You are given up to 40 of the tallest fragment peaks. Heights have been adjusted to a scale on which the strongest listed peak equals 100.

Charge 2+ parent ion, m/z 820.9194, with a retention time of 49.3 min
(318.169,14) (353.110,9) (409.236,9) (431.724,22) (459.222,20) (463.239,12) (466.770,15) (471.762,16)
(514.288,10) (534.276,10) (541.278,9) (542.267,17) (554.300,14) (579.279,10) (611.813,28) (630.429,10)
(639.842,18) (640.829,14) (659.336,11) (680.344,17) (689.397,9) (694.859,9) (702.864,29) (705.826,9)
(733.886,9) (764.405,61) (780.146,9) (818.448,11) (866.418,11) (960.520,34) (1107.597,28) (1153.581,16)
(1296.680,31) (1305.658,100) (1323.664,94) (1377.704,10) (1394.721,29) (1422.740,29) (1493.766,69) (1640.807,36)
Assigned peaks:
318.169: y_3 +VAE
764.405: b_8
960.520: b_10 +PV
1107.597: b_11 +F
554.300: b_11^2+
611.813: b_12^2+ +D
1323.664: b_13 +T
1422.740: b_14 +V
1493.766: b_15 +A
471.762: b_10-18^2+
1305.658: b_13-18
702.864: b_14-18^2+
459.222: internal PVFD
659.336: internal PVFDTV
Best match: GGQTHIGLPVFDTVAE
Conf.: 0.80
Also possible: another sequence or form [0.20]
Measured neutral mass: 1639.824 Da

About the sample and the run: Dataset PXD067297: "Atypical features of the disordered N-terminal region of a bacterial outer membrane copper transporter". Organism(s): Caulobacter vibrioides NA1000. Recorded for this sample: strain: NA1000; medium: PYE. The digestion used trypsin. For these measurements the instrument was timsTOF Pro.